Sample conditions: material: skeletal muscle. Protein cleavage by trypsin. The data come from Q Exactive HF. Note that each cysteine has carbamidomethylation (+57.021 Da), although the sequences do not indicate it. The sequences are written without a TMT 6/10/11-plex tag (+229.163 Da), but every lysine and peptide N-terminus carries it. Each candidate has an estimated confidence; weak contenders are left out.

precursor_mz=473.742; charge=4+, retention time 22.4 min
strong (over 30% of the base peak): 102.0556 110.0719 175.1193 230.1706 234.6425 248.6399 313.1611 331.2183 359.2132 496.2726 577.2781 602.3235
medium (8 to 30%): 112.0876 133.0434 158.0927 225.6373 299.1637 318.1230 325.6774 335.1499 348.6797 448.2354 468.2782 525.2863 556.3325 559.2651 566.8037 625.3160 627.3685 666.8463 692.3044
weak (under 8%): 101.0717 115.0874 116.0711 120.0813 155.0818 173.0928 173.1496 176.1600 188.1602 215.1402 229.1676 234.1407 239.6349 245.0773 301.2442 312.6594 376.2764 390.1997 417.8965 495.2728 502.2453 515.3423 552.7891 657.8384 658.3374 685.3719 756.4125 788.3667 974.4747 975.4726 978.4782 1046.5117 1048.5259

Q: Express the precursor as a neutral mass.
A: 1890.939 Da; that is (m/z − 1.00728) times 4.

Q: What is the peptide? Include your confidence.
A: EHEAM[+15.9949]KDELCR
Estimated confidence: 99%

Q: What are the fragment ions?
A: Imm-E at 102.0556, Imm-H at 110.0719, Imm-R-NH3 at 112.0876, Imm-C(cam) at 133.0434, y1-NH3 at 158.0927, y1 at 175.1193, intact tag at 230.1706, b2-H2O++ at 239.6349, int DE at 245.0773, b2++ at 248.6399, b3++ at 313.1611, y2-NH3 at 318.1230, a1 at 331.2183, y2 at 335.1499, b4++ at 348.6797, b1 at 359.2132, y3 at 448.2354, a2 at 468.2782, b2 at 496.2726, y6++ at 525.2863, y4-H2O at 559.2651, y4 at 577.2781, b3 at 625.3160, b7++ at 658.3374, y5 at 692.3044

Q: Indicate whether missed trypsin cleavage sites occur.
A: 1, namely after K6.

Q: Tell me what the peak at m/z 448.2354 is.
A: You are looking at y3 at m/z 448.2354, which corresponds to the last 3 residues (LCR), charge 1+.